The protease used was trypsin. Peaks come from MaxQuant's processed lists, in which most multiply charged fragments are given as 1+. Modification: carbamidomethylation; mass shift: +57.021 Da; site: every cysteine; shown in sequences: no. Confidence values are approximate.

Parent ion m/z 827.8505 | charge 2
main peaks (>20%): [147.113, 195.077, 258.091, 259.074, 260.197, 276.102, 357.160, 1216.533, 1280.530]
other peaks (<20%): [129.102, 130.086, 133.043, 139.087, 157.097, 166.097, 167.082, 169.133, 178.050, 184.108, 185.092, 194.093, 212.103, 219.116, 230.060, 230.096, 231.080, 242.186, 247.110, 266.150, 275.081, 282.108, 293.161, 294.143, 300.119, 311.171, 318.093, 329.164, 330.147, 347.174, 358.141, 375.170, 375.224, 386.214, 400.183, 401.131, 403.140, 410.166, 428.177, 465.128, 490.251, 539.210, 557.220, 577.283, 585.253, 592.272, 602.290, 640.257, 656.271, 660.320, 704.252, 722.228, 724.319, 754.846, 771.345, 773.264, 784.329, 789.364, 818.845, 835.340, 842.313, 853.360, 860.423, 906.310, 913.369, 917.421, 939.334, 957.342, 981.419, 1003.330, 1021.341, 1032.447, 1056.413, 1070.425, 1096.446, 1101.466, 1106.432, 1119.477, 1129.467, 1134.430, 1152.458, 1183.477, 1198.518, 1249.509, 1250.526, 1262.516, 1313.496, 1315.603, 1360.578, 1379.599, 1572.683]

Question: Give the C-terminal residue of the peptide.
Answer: Lysine, K.

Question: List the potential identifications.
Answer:
  QM[Oxidation]VPSDGAEM[Oxidation]SDDIK: 0.99

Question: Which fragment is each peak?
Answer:
y1-H2O+	129.102
y1-NH3+	130.086
y1+	147.113
int. PS-CO	157.097
int. PS-H2O	167.082
int. PS	185.092
b2-CH4SO+	212.103
int. M[Oxidation]V-CO	219.116
y2-H2O+	242.186
int. M[Oxidation]V	247.110
b2-H2O+	258.091
b2-NH3+	259.074
y2+	260.197
b2+	276.102
int. PSD-H2O	282.108
int. PSD	300.119
b3-CH4SO+	311.171
int. SDD	318.093
a3+	347.174
b3-H2O+	357.160
b3-NH3+	358.141
b3+	375.170
y3+	375.224
int. PSDGA	428.177
int. M[Oxidation]SDD	465.128
y4+	490.251
int. PSDGAE	557.220
y5+	577.283
b6-H2O+	656.271
y6-CH4SO+	660.320
y6+	724.319
b8-H2O+	784.329
y7-CH4SO+	789.364
p-H2O++	818.845
y7+	853.360
b9-H2O+	913.369
y9-CH4SO+	917.421
y9+	981.419
y10-CH4SO+	1032.447
y10+	1096.446
y11-CH4SO+	1119.477
y11+	1183.477
y12-CH4SO+	1216.533
y12-H2O+	1262.516
y12+	1280.530
y13-CH4SO+	1315.603
y13+	1379.599